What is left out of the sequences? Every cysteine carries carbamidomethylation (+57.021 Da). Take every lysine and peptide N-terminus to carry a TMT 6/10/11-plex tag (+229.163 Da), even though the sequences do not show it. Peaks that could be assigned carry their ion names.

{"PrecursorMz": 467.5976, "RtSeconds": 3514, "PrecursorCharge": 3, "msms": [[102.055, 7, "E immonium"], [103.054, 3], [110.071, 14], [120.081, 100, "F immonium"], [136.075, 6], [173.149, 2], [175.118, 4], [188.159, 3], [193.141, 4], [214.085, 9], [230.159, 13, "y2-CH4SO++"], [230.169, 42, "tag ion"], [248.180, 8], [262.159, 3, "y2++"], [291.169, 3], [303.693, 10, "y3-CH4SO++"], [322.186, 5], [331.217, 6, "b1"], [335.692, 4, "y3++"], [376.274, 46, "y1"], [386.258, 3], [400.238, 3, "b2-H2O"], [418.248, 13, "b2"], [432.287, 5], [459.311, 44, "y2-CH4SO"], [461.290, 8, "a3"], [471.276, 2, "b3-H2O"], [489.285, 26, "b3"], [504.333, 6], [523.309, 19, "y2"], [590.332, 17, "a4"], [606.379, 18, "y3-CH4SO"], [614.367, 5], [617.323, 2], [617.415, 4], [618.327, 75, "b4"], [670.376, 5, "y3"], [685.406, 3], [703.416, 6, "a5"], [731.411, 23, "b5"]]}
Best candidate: TSAELFM[+15.9949]K (99%)
PTMs: oxidation on M7
Explained intensity: 85%
Bond coverage: 7 of 7
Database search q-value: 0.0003
Observed mass: 1399.771 Da

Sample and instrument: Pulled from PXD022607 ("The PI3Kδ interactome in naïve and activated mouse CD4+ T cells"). The sample derives from Mus musculus. The sample: material: CD4+ T cell blasts; extract: streptavidin affinity purification; mixed: p110δ-AviTag vs control pull-down, unstimulated vs TCR-stimulated. The digest was prepared with trypsin. Spectra from Q Exactive Plus, fragmentation method HCD.